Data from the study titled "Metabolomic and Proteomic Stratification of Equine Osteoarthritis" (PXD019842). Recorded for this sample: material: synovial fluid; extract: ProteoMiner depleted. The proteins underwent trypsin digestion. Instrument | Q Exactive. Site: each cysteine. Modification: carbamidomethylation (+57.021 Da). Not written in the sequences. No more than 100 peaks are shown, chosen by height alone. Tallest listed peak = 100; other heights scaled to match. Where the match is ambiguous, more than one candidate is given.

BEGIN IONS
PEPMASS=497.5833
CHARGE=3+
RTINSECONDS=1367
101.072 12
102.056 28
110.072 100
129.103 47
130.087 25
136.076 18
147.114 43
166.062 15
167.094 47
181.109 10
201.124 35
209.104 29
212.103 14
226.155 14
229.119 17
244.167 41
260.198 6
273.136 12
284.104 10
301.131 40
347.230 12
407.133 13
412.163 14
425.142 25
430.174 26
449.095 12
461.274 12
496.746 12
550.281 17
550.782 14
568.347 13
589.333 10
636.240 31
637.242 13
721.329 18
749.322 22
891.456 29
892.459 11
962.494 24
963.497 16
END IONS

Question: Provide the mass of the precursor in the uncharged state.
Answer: It is 1489.728 Da, since (m/z − 1.00728) × 3 gives that value.

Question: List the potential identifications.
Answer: {"VEYHAGGSTQNSIK": "99%"}

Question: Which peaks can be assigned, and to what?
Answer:
imm(Q): 101.072
imm(E): 102.056
imm(H): 110.072
y1-H2O: 129.103
y1-NH3: 130.087
imm(Y): 136.076
y1: 147.114
internal-HA-CO: 181.109
a2: 201.124
internal-HA: 209.104
b2: 229.119
y2: 260.198
internal-YH-CO: 273.136
internal-YH: 301.131
y3: 347.230
internal-EYH-H2O: 412.163
internal-EYH: 430.174
y4: 461.274
y11^2: 550.281
y11^2 isotope: 550.782
y5: 589.333
y9: 891.456
y9 isotope: 892.459
y10: 962.494
y10 isotope: 963.497

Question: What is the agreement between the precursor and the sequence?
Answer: +8.0 ppm, based on a calculated m/z of 497.5793.

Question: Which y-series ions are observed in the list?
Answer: y1, y2, y3, y4, y5, y9, y10 and y11.